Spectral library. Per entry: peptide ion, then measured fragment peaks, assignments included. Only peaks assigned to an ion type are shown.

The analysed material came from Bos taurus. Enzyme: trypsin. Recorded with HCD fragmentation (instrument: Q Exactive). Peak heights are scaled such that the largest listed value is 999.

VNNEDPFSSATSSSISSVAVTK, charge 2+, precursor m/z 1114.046
147.112 76 y_1
214.119 259 b_2
244.093 175 internal NE
248.160 328 y_2
328.163 155 b_3
347.229 145 y_3
358.138 86 internal NNE
359.118 278 internal NED
418.267 418 y_4
457.202 177 b_4
473.161 188 internal NNED
517.335 73 y_5
555.200 180 b_5-NH3
572.230 498 b_5
604.370 175 y_6
691.398 366 y_7
799.330 86 b_7-NH3
804.483 86 y_8
816.352 210 b_7
819.418 89 y_17-H2O^2
828.428 352 y_17^2
891.518 184 y_9
903.383 120 b_8
978.550 181 y_10
1061.453 98 b_10
1065.584 390 y_11
1166.623 531 y_12
1237.667 392 y_13
1324.696 495 y_14
1411.732 439 y_15
1637.829 88 y_17-H2O
1655.853 999 y_17
1770.873 257 y_18
Reliability: 0.99

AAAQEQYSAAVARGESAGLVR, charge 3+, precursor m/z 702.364
143.081 203 b_2
175.119 107 y_1
200.102 238 internal AQ
214.118 119 b_3
508.281 110 y_10^2
557.820 88 y_11^2
593.338 91 y_12^2
628.858 159 y_13^2
672.374 509 y_14^2
753.903 676 y_15^2
809.417 103 y_16-NH3^2
817.935 632 y_16^2
882.455 999 y_17^2
937.977 142 y_18-NH3^2
946.485 263 y_18^2
982.007 266 y_19^2
Reliability: 0.99

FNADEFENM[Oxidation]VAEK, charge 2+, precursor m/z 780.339
147.113 286 y_1
186.087 105 internal NA
245.093 244 b_2-NH3
258.145 137 y_2-H2O
262.118 999 b_2
276.156 165 y_2
333.155 205 b_3
347.193 339 y_3
431.157 160 b_4-NH3
446.260 179 y_4
448.184 134 b_4
560.201 113 b_5-NH3
707.348 256 y_6
836.385 407 y_7
919.455 211 y_8-CH4SO
983.450 522 y_8
1112.497 258 y_9
1163.518 159 y_10-CH4SO
1227.527 401 y_10
1234.565 194 y_11-CH4SO
1298.561 417 y_11
Reliability: 0.99

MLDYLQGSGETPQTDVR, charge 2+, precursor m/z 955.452
175.119 81 y_1
217.137 165 a_2
245.132 117 b_2
251.103 54 internal DY-CO
274.187 402 y_2
277.156 64 internal YL
279.098 101 internal DY
360.159 490 b_3
389.215 61 y_3
392.182 260 internal LDY
490.262 57 y_4
495.227 229 a_4
505.268 83 internal LDYL
523.223 264 b_4
608.313 124 a_5
636.306 157 b_5
715.374 670 y_6
764.367 74 b_6
816.422 312 y_7
945.463 89 y_8
946.459 89 y_8 isotope
946.943 49 parent-NH3^2
1002.486 388 y_9
1089.517 244 y_10
1128.525 60 y_11-H2O
1146.540 999 y_11
1256.596 78 y_12-H2O
1257.576 270 y_12-NH3
1274.599 576 y_12
1387.684 220 y_13
Reliability: 0.99